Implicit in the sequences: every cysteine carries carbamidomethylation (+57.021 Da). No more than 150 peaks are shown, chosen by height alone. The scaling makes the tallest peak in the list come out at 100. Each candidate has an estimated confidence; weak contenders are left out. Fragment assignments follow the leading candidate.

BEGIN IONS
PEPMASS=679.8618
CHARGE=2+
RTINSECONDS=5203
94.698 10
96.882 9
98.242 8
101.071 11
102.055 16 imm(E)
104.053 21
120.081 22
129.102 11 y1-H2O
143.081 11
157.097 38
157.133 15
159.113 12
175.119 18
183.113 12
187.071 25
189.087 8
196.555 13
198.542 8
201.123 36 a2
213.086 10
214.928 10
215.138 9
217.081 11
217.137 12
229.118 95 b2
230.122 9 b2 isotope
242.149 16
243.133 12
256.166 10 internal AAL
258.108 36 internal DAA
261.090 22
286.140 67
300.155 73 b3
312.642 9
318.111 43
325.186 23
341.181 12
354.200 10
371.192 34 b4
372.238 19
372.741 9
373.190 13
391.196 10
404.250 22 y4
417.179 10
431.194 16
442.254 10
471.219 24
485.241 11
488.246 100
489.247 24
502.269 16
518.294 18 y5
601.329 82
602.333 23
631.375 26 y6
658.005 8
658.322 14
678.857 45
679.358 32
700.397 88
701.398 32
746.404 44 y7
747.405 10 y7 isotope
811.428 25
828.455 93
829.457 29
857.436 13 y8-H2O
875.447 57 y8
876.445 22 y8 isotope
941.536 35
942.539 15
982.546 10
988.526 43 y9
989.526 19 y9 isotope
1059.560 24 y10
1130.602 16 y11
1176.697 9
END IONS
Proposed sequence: LDAALEDLNGSLK
Est. probability: 99%
Mods: none
Precursor error: +0.1 ppm
Intensity explained: 33%
Protein's organism: Sparus aurata

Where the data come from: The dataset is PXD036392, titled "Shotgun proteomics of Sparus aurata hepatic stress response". This one is from Sparus aurata. Label-free shotgun proteomics of gilthead seabream liver to characterise the hepatic stress response. Three separate trials (overcrowding, repeated net handling with air exposure, and hypoxia) each compared a control group with a challenged group in triplicate tanks, with two fish sampled per tank. The sample: material: liver; trial: net handling; time: 45 days. Digested with trypsin. The mass spectrometer was Q Exactive.